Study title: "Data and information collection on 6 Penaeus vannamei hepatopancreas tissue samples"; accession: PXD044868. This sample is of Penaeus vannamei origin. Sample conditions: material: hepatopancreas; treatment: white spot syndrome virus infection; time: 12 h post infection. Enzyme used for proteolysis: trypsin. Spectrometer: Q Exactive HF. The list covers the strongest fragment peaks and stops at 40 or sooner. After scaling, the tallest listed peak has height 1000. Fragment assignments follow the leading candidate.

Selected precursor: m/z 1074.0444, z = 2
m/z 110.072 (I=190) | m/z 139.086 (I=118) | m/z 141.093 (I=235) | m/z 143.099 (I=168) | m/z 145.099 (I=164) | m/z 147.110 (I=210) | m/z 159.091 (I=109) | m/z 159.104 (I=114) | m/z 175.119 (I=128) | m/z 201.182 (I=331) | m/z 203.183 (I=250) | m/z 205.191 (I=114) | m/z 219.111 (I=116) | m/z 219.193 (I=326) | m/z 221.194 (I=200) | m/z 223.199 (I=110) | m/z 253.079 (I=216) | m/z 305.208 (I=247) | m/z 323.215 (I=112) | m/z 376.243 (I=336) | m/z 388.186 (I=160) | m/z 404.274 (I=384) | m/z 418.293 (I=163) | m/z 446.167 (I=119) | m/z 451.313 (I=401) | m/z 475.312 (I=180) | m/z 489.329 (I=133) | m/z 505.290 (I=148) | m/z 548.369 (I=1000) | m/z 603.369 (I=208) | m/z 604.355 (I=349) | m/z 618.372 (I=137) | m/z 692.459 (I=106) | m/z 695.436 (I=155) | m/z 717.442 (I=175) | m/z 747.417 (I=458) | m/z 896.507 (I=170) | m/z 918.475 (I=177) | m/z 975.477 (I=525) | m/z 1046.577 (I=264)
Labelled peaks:
mz,ion
451.313,y1
548.369,y2
695.436,y3
896.507,y5
446.167,b5-18
Assignment: TSSGMIGNVQEFSNFPK[+304.2054]
Chance of being right: 0.70